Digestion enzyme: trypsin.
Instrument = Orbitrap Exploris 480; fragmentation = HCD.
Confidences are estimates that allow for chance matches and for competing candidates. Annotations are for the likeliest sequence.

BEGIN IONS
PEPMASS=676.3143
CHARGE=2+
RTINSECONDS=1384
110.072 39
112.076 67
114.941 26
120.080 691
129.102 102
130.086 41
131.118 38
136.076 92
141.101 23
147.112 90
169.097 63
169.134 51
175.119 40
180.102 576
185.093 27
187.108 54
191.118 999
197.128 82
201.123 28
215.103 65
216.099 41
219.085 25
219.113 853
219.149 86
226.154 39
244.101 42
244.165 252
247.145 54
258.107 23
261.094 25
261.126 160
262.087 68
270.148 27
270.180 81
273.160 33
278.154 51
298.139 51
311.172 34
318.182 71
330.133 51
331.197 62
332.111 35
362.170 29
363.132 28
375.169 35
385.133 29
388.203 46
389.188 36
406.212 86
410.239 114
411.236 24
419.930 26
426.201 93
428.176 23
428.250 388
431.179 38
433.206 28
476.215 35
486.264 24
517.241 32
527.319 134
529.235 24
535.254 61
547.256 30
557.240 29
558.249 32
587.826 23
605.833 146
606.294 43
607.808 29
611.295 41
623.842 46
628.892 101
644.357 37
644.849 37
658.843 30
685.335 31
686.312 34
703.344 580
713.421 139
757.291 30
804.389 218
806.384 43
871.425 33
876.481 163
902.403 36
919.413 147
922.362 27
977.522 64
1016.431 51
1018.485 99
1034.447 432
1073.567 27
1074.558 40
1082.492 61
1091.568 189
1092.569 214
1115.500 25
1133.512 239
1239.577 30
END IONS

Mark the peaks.
y1 at 147.112, y2 at 278.154, y3 at 406.212, y4 at 535.254, y5 at 606.294, y6 at 703.344, y7 at 804.389, y8 at 919.413, y9 at 1034.447, y10 at 1133.512, b2 at 219.113, b3 at 318.182, b4 at 433.206, y1-H2O at 129.102, y1-NH3 at 130.086, y2-NH3 at 261.126, y3-H2O at 388.203, y3-NH3 at 389.188, y4-H2O at 517.241, y6-H2O at 685.335, y6-NH3 at 686.312, y8-NH3 at 902.403, y9-H2O at 1016.431, y10-H2O at 1115.500, y10-H2O(2+) at 558.249, a2 at 191.118, int. PA-CO at 141.101, int. PA at 169.097, int. VD-CO at 187.108, int. VD at 215.103, int. FV-CO at 219.149, int. FV at 247.145, int. EQ at 258.107, int. PAE at 298.139, int. DDT at 332.111, int. FVD at 362.170, int. PAEQ at 426.201, int. VDDT at 431.179, int. PAEQM at 557.240, immonium F at 120.080

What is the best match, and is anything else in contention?
AFVDDTPAEQMK - very high
Apparently also in the isolation window: IM[+15.9949]NTYSVVPSPK, 2+, precursor 676.35. Ions: y2 at 244.165, y3 at 331.197, b3 at 375.169, y4 at 428.250, b4 at 476.215, y5 at 527.319, y7 at 713.421, y8 at 876.481, y10 at 1091.568